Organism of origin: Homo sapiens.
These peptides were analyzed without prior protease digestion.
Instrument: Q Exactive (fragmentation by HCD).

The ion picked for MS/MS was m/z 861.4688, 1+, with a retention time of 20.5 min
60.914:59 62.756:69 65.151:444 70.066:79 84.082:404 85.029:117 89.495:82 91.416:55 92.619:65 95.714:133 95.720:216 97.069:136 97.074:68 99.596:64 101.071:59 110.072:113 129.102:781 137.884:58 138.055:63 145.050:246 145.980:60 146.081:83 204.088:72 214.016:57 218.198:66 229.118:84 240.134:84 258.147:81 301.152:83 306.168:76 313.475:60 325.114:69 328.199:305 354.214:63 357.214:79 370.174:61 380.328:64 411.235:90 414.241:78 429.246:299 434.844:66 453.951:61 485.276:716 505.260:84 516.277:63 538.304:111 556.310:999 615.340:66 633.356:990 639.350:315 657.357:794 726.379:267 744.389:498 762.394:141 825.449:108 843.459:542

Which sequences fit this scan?
VEKGAATSV (confidence 0.99)

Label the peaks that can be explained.
306.168 [y3 +TSV]; 505.260 [y6 +GAA]; 633.356 [y7 +K]; 762.394 [y8 +E]; 229.118 [b2 +VE]; 357.214 [b3 +K]; 414.241 [b4 +G]; 485.276 [b5 +A]; 556.310 [b6 +A]; 657.357 [b7 +T]; 744.389 [b8 +S]; 615.340 [y7-H2O]; 538.304 [b6-H2O]; 639.350 [b7-H2O]; 726.379 [b8-H2O]; 843.459 [p-H2O]; 240.134 [int. EK-H2O]; 258.147 [int. EK]; 301.152 [int. GAAT]; 328.199 [int. KGAA]; 84.082 [imm. K-NH3]

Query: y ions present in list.
y3, y6, y7 and y8.